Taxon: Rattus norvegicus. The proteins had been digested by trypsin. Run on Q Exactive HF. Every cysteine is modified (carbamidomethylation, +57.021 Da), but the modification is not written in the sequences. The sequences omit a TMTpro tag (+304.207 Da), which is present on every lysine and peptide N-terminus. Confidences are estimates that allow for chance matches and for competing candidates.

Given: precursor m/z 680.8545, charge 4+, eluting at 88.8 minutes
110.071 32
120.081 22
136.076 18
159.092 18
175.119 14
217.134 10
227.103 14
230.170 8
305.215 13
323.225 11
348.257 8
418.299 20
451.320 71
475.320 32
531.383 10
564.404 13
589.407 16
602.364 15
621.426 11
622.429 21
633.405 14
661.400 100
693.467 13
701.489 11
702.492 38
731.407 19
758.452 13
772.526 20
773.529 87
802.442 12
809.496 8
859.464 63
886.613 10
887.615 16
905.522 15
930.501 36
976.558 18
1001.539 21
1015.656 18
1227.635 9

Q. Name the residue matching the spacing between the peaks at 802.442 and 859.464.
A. The step is 57.022; glycine (G) has residue mass 57.021 and matches it.

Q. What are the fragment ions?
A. 175.119 is y1 +R | 602.364 is y5 | 731.407 is y6 +E | 802.442 is y7 +A | 859.464 is y8 +G | 930.501 is y9 +A | 1001.539 is y10 +A | 1227.635 is y12 +PE | 475.320 is b2 +GL | 661.400 is b3 +W | 758.452 is b4 +P | 905.522 is b5 +F | 976.558 is b6 +A | 633.405 is a3 | 227.103 is internal PE | 120.081 is Imm-F | 159.092 is Imm-W | 305.215 is cleaved tag

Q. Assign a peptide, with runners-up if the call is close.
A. {"GLWPFASTTGGGGPEAAGAEQSLVR": "98%"}

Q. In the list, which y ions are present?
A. y1, y5, y6, y7, y8, y9, y10 and y12.

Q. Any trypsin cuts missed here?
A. No missed sites.